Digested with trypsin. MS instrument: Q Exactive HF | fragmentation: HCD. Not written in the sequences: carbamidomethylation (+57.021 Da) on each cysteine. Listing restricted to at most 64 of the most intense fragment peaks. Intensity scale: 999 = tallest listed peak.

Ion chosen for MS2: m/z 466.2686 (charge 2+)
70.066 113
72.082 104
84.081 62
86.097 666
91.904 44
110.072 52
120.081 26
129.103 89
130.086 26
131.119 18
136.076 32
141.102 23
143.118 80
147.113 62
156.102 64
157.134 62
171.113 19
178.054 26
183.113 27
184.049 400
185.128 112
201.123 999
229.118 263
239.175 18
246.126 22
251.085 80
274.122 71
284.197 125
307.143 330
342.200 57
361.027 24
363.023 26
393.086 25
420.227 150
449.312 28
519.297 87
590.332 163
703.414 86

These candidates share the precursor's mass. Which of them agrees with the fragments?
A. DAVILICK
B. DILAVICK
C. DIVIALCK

B

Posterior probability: 99%
Matched peaks: 72.082 [Imm-V]; 84.081 [Imm-K-NH3]; 86.097 [Imm-L/I]; 129.103 [y1-H2O]; 130.086 [y1-NH3]; 143.118 [int. AV-CO]; 147.113 [y1]; 157.134 [int. LA-CO]; 171.113 [int. AV]; 185.128 [int. LA]; 201.123 [a2]; 229.118 [b2]; 246.126 [int. IC-CO]; 274.122 [int. IC]; 284.197 [int. LAV]; 307.143 [y2]; 342.200 [b3]; 420.227 [y3]; 519.297 [y4]; 590.332 [y5]; 703.414 [y6]